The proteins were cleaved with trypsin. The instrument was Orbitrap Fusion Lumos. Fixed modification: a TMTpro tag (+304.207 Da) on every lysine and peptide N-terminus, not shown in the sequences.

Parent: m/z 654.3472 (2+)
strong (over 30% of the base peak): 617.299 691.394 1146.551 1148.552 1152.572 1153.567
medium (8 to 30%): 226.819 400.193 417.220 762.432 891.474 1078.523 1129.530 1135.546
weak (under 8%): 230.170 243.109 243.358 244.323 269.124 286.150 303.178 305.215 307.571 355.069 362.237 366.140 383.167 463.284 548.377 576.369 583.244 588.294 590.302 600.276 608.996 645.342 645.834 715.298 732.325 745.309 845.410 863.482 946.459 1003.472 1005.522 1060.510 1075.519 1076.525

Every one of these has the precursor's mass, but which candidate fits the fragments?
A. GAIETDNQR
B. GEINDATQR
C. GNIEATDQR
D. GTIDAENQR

D, namely GTIDAENQR. For the b and y ions, the match counts are 6 for A, 4 for B, 4 for C and 13 for D.

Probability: 0.99
Identified fragments: 243.109 = internal NQ; 286.150 = y2-NH3; 303.178 = y2; 305.215 = tag ion; 362.237 = b1; 400.193 = y3-NH3; 417.220 = y3; 463.284 = b2; 548.377 = a3; 576.369 = b3; 600.276 = y5-NH3; 617.299 = y5; 645.342 = parent-H2O 2+; 645.834 = parent-NH3 2+; 691.394 = b4; 715.298 = y6-NH3; 732.325 = y6; 762.432 = b5; 845.410 = y7; 863.482 = a6; 891.474 = b6; 946.459 = y8; 1005.522 = b7